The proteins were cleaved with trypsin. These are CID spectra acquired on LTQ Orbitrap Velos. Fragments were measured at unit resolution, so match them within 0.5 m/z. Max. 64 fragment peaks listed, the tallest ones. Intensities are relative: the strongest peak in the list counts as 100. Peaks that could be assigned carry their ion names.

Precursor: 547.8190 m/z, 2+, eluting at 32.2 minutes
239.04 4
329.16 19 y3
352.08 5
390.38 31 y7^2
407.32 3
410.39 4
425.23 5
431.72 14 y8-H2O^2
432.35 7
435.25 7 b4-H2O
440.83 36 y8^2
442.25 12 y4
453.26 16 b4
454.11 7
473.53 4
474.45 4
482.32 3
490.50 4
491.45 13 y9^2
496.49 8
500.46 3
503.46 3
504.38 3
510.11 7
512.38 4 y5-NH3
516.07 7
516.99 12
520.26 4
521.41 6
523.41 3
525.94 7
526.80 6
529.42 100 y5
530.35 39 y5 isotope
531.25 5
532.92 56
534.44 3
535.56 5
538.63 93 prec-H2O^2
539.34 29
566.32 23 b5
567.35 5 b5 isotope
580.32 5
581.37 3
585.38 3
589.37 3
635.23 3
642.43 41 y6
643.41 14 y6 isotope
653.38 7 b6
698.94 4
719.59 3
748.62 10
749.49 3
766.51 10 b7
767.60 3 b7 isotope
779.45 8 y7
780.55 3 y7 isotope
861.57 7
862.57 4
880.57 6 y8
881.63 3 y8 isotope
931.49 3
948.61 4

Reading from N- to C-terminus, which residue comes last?
R, arginine.

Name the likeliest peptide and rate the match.
1. LTTHISLPGR, 0.99

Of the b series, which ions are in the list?
b4, b5, b6 and b7.